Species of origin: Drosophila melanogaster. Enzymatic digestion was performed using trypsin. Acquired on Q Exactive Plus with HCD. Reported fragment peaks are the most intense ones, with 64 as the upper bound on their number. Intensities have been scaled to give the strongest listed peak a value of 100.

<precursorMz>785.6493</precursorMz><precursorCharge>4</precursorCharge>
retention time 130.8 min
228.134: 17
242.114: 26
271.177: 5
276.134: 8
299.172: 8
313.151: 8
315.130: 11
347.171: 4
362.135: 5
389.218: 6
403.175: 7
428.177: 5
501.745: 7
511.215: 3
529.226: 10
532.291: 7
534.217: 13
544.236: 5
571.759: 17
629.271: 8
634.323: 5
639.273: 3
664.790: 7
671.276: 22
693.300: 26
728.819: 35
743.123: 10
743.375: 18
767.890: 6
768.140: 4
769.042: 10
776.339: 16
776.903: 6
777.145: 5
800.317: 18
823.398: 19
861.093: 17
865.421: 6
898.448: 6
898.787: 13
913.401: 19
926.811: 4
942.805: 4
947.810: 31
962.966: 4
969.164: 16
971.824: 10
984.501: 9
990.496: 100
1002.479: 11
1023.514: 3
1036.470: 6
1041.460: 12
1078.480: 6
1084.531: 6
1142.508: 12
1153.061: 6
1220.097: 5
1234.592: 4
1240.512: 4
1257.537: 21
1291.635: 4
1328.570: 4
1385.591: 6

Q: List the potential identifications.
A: AVGAFILYHDKENETAIHKHFADM[+15.9949]LPR
Certainty: firm, 99%

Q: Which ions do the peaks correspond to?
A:
b3 228.134
a4 271.177
internal GAF 276.134
b4 299.172
internal GAFI 389.218
y8++ 501.745
y4 532.291
y10++ 634.323
y25++++ 743.123
y25++++ isotope 743.375
y26++++ 767.890
y26++++ isotope 768.140
y19+++ 769.042
y13++ 776.903
y20+++ 823.398
y21+++ 861.093
y7 865.421
y15++ 898.448
y22+++ 898.787
y23+++ 947.810
y16++ 962.966
y25+++ 990.496
y8 1002.479
y26+++ 1023.514
y18++ 1084.531
y19++ 1153.061
y20++ 1234.592